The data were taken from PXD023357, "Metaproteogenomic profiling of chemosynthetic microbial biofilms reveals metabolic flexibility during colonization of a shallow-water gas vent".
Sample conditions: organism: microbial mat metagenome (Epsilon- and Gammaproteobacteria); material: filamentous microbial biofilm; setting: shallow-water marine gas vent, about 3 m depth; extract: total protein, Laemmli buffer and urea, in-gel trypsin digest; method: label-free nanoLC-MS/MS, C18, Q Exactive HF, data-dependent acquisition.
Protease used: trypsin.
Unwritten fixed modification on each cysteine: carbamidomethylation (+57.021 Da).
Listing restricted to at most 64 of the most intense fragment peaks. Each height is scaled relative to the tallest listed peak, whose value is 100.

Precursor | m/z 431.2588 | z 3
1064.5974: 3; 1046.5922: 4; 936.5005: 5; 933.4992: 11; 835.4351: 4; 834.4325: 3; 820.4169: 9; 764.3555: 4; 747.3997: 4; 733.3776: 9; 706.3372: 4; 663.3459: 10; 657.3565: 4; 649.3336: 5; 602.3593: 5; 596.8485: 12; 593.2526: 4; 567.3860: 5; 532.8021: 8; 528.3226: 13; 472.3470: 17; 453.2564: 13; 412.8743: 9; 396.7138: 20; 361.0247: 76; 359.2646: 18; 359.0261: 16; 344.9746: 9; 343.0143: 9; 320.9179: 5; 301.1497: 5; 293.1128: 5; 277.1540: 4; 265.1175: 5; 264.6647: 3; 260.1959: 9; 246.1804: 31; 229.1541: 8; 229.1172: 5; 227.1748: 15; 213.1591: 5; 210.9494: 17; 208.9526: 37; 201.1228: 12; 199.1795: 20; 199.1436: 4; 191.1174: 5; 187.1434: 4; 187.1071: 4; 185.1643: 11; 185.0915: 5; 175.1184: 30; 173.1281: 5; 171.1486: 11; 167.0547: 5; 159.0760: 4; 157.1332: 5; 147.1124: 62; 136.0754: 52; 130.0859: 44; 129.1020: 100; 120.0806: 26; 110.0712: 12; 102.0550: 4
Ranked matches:
1. VKKGDEYLLVK: almost certain
Mods: none
Molecular formula: C60H102N14O17
Monoisotopic mass: 1290.7547 Da
Error: -0.1 ppm
Explained intensity: 45%
Backbone bonds with an ion: 8 of 10
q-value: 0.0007
Residues whose order the peaks leave open: G4-E6
Peak annotations:
1064.5974: 3 y9; 1046.5922: 4 b9; 936.5005: 5 y8; 933.4992: 11 b8; 835.4351: 4 n/a; 834.4325: 3 n/a; 820.4169: 9 b7; 764.3555: 4 n/a; 747.3997: 4 n/a; 733.3776: 9 n/a; 706.3372: 4 n/a; 663.3459: 10 n/a; 657.3565: 4 b6; 649.3336: 5 n/a; 602.3593: 5 n/a; 596.8485: 12 y10(2+); 593.2526: 4 n/a; 567.3860: 5 n/a; 532.8021: 8 y9(2+); 528.3226: 13 n/a; 472.3470: 17 y4; 453.2564: 13 n/a; 412.8743: 9 n/a; 396.7138: 20 n/a; 361.0247: 76 n/a; 359.2646: 18 y3; 359.0261: 16 n/a; 344.9746: 9 n/a; 343.0143: 9 n/a; 320.9179: 5 n/a; 301.1497: 5 internal-KGD; 293.1128: 5 n/a; 277.1540: 4 n/a; 265.1175: 5 n/a; 264.6647: 3 n/a; 260.1959: 9 n/a; 246.1804: 31 y2; 229.1541: 8 y2-NH3; 229.1172: 5 n/a; 227.1748: 15 n/a; 213.1591: 5 n/a; 210.9494: 17 n/a; 208.9526: 37 n/a; 201.1228: 12 n/a; 199.1795: 20 n/a; 199.1436: 4 n/a; 191.1174: 5 n/a; 187.1434: 4 n/a; 187.1071: 4 n/a; 185.1643: 11 n/a; 185.0915: 5 n/a; 175.1184: 30 n/a; 173.1281: 5 n/a; 171.1486: 11 n/a; 167.0547: 5 n/a; 159.0760: 4 n/a; 157.1332: 5 n/a; 147.1124: 62 y1; 136.0754: 52 Y immonium; 130.0859: 44 y1-NH3; 129.1020: 100 y1-H2O; 120.0806: 26 n/a; 110.0712: 12 n/a; 102.0550: 4 E immonium